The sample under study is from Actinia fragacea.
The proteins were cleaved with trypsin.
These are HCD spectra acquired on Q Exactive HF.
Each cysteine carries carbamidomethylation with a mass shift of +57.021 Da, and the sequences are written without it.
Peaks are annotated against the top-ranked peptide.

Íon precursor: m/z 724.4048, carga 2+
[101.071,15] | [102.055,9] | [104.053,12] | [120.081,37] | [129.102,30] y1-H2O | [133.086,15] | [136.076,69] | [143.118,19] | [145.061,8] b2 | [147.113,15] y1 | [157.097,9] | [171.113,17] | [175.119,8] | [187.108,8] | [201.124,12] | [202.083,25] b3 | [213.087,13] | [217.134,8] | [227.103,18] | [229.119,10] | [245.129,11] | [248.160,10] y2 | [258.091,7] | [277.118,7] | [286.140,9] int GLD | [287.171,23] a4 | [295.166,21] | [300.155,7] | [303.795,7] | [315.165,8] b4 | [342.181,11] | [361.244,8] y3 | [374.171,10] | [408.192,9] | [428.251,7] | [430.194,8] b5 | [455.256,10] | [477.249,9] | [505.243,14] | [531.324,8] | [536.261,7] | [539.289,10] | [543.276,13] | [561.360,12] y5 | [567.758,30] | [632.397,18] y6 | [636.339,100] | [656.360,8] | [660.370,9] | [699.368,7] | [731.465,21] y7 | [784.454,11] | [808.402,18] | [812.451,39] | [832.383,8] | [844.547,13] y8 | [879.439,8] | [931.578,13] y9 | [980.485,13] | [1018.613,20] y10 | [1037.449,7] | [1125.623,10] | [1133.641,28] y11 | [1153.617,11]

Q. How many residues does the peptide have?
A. Number of residues: 15.

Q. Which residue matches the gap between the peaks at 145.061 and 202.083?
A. Measured gap 57.022 versus residue mass 57.021: a match to glycine (G).

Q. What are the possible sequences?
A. SGGLDSSLVASLLTK
ID confidence: near certain, 99%
Other contenders: none close